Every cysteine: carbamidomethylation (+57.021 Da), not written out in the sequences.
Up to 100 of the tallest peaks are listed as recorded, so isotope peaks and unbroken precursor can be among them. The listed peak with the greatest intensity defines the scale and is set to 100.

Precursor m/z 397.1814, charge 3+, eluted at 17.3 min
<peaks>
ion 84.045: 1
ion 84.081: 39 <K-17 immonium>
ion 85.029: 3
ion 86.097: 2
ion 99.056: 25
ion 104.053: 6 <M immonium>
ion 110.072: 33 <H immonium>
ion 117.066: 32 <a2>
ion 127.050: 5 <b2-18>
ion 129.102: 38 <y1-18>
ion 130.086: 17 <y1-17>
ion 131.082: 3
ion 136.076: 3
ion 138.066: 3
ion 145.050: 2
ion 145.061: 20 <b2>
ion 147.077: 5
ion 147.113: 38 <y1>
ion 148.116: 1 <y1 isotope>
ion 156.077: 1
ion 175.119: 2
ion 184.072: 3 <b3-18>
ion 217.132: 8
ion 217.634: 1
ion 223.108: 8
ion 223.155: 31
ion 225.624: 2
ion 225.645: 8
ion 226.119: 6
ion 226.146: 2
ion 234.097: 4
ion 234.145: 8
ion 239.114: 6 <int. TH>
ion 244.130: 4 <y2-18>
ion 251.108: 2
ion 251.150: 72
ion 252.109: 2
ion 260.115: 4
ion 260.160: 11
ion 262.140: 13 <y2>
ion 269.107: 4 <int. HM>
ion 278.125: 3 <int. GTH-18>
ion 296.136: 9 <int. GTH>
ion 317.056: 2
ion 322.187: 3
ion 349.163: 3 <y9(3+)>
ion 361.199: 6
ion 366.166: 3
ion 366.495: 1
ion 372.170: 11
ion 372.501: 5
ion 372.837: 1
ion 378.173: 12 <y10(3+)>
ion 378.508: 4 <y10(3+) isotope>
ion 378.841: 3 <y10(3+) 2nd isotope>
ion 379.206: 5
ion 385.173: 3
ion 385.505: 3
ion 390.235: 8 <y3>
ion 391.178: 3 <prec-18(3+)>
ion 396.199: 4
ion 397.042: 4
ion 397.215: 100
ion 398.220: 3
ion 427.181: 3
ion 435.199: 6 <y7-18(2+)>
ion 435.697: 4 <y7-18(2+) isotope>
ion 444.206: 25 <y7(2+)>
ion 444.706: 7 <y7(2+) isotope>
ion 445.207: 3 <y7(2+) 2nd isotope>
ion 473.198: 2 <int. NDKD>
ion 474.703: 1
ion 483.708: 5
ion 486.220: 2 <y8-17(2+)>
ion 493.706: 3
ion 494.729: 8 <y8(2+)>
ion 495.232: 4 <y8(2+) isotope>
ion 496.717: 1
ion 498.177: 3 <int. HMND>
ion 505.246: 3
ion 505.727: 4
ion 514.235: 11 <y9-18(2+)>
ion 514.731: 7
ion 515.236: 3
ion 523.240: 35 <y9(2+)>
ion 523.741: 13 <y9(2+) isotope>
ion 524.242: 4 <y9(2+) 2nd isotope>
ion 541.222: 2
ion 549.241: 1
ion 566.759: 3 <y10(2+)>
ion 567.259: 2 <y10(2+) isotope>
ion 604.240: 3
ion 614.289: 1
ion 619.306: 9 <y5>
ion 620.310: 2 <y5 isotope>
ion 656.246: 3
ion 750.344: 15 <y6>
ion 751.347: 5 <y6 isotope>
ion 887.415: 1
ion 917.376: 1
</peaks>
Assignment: GSGTHMNDKDK
Posterior probability: 99%
Alternatives: none found
Modified residues: none; Formula: C46H76N16O19S; Mass error: +2.5 ppm; Share of listed intensity explained: 53%; Bonds covered: 9 of 10; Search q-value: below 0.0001; Protein's organism: Mus musculus; Order not fixed by the main ion series: N7-D8

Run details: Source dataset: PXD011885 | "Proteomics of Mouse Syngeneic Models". Sampled organism(s): Mus musculus. Recorded for this sample: strain: EMT6; tumor type: breast cancer; extract: membrane-enriched fraction. The protease here was trypsin. Instrument used: Q Exactive. Fragmentation used: HCD.